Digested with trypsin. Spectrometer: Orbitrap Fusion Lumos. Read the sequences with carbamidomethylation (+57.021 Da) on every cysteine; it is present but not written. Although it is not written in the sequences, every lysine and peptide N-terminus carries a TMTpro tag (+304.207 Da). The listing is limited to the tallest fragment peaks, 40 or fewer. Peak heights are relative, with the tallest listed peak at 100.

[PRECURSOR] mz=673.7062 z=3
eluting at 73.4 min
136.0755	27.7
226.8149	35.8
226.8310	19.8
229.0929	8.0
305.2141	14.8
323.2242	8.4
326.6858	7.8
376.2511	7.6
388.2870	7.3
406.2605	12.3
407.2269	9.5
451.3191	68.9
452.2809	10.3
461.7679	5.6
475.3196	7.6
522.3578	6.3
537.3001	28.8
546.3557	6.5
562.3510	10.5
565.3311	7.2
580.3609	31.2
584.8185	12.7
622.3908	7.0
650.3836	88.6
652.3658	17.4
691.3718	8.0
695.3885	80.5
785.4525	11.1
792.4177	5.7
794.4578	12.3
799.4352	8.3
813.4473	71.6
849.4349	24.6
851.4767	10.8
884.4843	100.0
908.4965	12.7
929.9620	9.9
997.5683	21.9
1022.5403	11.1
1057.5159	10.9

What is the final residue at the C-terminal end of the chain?
K, that is, lysine.

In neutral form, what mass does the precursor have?
M = (m/z − 1.00728) × 3 = 2018.097 Da.

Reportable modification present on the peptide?
No reportable modification.

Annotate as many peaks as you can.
{"y1": 451.3191, "y2": 580.3609, "y3": 695.3885, "y4": 794.4578, "y5": 851.4767, "y6": 908.4965, "y7": 1022.5403, "b1": 406.2605, "b2": 537.3001, "b3": 650.3836, "b4": 813.4473, "b5": 884.4843, "b6": 997.5683, "y2-H2O": 562.3510, "a3": 622.3908, "a4": 785.4525, "int NGG": 229.0929, "immonium Y": 136.0755, "tag ion": 305.2141}

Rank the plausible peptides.
TMLYAINGGVDEK (confidence 0.99)
Probable second peptide in the scan: M[Oxidation]LSFEEIGTSTLQSR/3 at m/z 673.68, with b2 565.3311, b3 652.3658, y6 691.3718, y7 792.4177, b4 799.4352, y8 849.4349, b6 1057.5159